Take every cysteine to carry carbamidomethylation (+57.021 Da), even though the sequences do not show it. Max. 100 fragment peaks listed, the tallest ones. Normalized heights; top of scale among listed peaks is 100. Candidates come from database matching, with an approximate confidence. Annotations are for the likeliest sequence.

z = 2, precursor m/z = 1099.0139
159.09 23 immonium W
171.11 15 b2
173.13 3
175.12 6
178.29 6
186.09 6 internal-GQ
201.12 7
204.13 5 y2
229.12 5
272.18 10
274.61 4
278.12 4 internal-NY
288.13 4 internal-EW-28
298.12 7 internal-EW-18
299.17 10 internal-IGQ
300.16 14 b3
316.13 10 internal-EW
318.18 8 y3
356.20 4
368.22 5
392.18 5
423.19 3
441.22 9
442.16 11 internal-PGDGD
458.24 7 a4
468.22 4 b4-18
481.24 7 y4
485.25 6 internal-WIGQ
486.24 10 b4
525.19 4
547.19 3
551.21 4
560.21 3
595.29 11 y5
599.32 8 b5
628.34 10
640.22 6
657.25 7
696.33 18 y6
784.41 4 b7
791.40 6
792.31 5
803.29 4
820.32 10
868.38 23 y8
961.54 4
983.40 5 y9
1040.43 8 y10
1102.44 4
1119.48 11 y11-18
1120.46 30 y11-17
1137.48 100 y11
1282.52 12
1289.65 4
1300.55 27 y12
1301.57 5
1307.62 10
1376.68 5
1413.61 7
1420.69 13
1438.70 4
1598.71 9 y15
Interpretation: GLEWIGQIYPGDGDTNYNGK
Assignment confidence: secure
Elemental formula: C98H141N25O33
Precursor mass error: +0.4 ppm
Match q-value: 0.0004
Residues whose order the peaks leave open: G1-L2, G6-Q7, G13-D14, G19-K20

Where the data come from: The study covers Homo sapiens and Mus musculus. Experimental condition: material: testis lysate; treatment: control IgG pull-down. Proteolytic enzyme: trypsin. Tandem mass spectra were obtained on Orbitrap Fusion Lumos. The software merged each recognised isotope cluster into one peak at charge 1.